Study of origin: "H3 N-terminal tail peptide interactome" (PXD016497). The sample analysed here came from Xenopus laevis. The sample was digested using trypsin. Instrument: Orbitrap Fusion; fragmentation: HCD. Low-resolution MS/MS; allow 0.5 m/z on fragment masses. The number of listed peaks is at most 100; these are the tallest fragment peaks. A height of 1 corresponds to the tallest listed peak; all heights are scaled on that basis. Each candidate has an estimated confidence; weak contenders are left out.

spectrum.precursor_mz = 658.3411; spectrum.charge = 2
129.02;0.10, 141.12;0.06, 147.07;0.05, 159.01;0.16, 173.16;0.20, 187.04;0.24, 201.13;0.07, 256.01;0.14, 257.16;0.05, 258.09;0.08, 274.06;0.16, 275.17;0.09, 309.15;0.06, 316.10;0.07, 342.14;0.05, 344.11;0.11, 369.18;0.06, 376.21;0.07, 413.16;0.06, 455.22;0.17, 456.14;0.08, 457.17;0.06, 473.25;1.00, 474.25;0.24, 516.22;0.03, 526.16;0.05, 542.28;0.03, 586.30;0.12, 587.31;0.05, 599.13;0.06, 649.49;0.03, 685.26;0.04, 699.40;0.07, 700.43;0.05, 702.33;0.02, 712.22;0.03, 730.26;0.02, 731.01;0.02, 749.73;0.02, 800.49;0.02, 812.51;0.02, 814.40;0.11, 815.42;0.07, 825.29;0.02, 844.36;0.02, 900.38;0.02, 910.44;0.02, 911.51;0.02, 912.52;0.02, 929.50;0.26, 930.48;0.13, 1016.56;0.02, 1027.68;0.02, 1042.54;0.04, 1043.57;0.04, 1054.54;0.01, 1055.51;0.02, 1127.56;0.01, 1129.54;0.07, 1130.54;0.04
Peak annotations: y1 +K at 147.07 | y2 +Q at 275.17 | y3 +T at 376.21 | y4 +P at 473.25 | y5 +I at 586.30 | y6 +L at 699.40 | y7 +D at 814.40 | y8 +D at 929.50 | y9 +I at 1042.54 | y10 +S at 1129.54 | b2 +GE at 187.04 | b3 +S at 274.06 | b7 at 730.26 | y1-H2O at 129.02 | y2-NH3 at 258.09 | y4-H2O at 455.22 | b3-H2O at 256.01 | b4-H2O at 369.18 | b6-H2O at 599.13 | b7-H2O at 712.22 | b8-H2O at 825.29 | a2 at 159.01 | prec-H2O^2 at 649.49 | y4 M+1 at 474.25 | y5 M+1 at 587.31 | y8 M+1 at 930.48 | y10 M+1 at 1130.54
Rank 1: GESIDDLIPTQK
Match probability: 0.99
Molecular formula: C56H94N14O22
Error: +0.7 ppm
Intensity explained: 72%
Bond coverage: 10 of 11
Neutral mass: 1314.668 Da
Stretches of unproven order: G1-E2